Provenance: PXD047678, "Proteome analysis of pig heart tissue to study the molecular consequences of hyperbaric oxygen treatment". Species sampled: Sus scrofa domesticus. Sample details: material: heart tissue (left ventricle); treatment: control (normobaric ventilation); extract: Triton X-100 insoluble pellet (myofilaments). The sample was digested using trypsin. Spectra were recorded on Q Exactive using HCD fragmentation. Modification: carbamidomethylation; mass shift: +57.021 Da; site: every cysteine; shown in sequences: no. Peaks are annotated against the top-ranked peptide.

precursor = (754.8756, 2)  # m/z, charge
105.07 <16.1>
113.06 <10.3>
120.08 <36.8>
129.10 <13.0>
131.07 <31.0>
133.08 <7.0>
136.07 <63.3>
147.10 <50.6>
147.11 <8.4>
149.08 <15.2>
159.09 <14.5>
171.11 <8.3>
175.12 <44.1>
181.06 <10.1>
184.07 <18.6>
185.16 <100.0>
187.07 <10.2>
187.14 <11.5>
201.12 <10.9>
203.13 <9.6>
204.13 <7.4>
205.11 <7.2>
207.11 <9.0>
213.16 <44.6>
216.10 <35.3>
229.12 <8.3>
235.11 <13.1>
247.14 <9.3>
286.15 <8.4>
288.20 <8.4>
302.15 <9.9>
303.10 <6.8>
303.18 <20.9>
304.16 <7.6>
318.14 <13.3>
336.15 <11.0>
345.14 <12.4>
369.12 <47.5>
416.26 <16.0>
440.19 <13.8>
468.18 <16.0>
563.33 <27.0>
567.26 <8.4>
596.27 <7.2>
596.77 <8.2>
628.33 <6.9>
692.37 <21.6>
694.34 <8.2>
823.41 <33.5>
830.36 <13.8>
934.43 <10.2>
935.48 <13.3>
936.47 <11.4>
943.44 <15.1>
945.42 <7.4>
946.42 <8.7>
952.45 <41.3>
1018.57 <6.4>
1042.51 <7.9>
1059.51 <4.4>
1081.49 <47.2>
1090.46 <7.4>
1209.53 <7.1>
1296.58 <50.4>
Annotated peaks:
175.12  y_1
303.18  y_2
416.26  y_3
563.33  y_4
692.37  y_5
823.41  y_6
952.45  y_7
1081.49  y_8
1296.58  y_10
213.16  b_2
946.42  b_8
286.15  y_2-NH3
596.27  y_9-H2O^2
185.16  a_2
216.10  int SQ
345.14  int SQE
120.08  imm. F
596.77  y_9-H2O^2 isotope
ID: LVSQEEMEFIQR
Assignment confidence: high, 99%
Modifications: none | Molecular formula: C65H105N17O22S | Monoisotopic mass: 1507.7341 Da | Mass error: +1.7 ppm | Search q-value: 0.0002